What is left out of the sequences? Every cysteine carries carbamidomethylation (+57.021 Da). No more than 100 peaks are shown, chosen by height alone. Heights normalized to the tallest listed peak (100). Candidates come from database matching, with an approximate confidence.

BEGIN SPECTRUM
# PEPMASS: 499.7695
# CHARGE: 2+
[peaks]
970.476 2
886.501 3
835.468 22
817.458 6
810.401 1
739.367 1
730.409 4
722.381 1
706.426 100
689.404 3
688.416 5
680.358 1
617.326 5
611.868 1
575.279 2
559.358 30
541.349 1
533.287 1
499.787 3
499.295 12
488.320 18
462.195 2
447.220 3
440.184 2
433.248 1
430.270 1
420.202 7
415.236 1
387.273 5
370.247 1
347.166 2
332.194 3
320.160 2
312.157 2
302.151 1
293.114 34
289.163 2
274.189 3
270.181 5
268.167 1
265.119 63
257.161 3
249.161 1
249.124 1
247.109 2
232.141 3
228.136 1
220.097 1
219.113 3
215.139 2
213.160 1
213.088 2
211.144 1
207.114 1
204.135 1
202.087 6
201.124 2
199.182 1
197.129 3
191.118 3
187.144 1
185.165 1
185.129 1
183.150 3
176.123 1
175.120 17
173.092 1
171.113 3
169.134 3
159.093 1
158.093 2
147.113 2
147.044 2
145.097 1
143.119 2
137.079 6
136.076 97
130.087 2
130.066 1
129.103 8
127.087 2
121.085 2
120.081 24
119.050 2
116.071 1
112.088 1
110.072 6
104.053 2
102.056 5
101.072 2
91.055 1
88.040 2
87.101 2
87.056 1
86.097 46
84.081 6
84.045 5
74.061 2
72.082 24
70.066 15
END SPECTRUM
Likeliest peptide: YEFATLVR
Confidence: 99%
Alternatives: none in contention
Calculated mass: 997.5233 Da; Matched intensity: 78%; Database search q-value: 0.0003; Precursor neutral mass: 997.524 Da; Order not fixed by the main ion series: none
Annotated peaks: 72.08 V immonium; 74.06 T immonium; 84.05 E-H2O immonium; 86.10 L/I immonium; 87.10 L/I immonium iso1; 102.06 E immonium; 112.09 R-NH3 immonium; 120.08 F immonium; 121.09 F immonium iso1; 136.08 Y immonium; 137.08 Y immonium iso1; 145.10 AT-CO internal; 158.09 y1-NH3; 173.09 AT internal; 175.12 y1; 176.12 y1 iso1; 185.17 LV-CO internal; 187.14 TL-CO internal; 191.12 FA-CO internal; 197.13 TL-H2O internal; 213.16 LV internal; 215.14 TL internal; 219.11 FA internal; 257.16 y2-NH3; 265.12 a2; 274.19 y2; 293.11 b2; 302.15 FAT-H2O internal; 320.16 FAT internal; 370.25 y3-NH3; 387.27 y3; 433.25 FATL internal; 440.18 b3; 488.32 y4; 541.35 y5-H2O; 559.36 y5; 688.42 y6-H2O; 689.40 y6-NH3; 706.43 y6; 817.46 y7-H2O; 835.47 y7

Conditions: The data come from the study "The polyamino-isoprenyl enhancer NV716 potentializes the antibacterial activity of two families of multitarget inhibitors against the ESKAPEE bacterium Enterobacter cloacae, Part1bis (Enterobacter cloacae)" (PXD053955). The specimen is from Enterobacter cloacae. Conditions of this sample: strain: ATCC 23355; material: cell lysate; extract: streptavidin enrichment of click-labelled proteins. Digestion of the proteins employed trypsin. The instrument was Q Exactive Plus. Fragment m/z values are singly charged equivalents where a charge could be assigned, and as recorded otherwise.